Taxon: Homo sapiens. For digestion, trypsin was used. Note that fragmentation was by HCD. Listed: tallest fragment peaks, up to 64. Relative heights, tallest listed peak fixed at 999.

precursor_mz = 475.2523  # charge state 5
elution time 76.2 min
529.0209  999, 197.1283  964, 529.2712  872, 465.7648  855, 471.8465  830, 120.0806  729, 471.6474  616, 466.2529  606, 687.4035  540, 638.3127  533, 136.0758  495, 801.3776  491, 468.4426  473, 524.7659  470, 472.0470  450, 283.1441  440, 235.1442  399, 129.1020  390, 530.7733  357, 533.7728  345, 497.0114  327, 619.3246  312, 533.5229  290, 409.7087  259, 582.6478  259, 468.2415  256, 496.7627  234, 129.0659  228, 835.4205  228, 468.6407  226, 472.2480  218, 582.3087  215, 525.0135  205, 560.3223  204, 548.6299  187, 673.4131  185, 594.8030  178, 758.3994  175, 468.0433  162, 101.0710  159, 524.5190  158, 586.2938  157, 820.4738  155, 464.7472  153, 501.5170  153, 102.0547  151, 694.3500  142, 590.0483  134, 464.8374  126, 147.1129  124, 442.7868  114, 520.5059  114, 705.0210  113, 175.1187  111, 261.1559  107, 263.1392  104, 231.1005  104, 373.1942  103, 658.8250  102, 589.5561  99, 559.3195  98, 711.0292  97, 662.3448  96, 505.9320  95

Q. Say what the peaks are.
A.
  175.12 y1
  560.32 y4
  409.71 y6^2
  466.25 y7^2
  530.77 y8^2
  594.80 y9^2
  658.83 y10^2
  694.35 y11^2
  758.40 y12^2
  505.93 y12^3
  548.63 y13^3
  582.31 y14^3
  711.03 y17^3
  801.38 y6-NH3
  586.29 y9-NH3^2
  101.07 a1
  471.65 prec-H2O^5
  471.85 prec-NH3^5
  102.05 imm E
  472.05 prec-NH3^5 13C
  472.25 prec-NH3^5 13C2
  582.65 y14^3 13C

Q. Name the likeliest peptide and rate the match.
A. QIEEQTKKAQQELEEQTRR (0.90)